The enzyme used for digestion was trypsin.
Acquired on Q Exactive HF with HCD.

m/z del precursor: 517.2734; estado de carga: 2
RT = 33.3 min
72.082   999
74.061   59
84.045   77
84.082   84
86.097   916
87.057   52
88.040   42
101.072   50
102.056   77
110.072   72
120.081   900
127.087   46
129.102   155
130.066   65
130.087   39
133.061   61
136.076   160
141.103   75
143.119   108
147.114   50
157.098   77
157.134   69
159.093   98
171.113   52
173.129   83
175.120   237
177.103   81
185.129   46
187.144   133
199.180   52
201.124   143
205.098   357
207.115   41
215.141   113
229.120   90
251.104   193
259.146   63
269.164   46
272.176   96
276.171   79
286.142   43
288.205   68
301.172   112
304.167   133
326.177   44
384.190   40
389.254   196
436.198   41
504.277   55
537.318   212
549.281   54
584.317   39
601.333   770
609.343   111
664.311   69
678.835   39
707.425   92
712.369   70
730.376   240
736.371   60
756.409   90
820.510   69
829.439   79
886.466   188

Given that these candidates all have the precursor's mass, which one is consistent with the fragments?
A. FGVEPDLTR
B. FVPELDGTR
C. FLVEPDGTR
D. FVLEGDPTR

The answer is A. Matched ions (b and y): 11 for A, 3 for B, 3 for C and 3 for D.

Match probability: 0.99
Fragment annotation: [(72.082, "immonium V"), (86.097, "immonium L/I"), (120.081, "immonium F"), (601.333, "y5"), (205.098, "b2"), (730.376, "y6"), (175.120, "y1"), (389.254, "y3"), (886.466, "y8"), (129.102, "GV-28 internal"), (201.124, "VE-28 internal"), (187.144, "LT-28 internal"), (304.167, "b3"), (215.141, "LT internal"), (301.172, "y5^2+"), (229.120, "VE internal"), (177.103, "a2"), (276.171, "y2"), (829.439, "y7"), (102.056, "immonium E"), (157.098, "GV internal"), (84.045, "immonium E-18"), (712.369, "y6-18"), (74.061, "immonium T"), (504.277, "y4"), (286.142, "GVE internal"), (88.040, "immonium D")]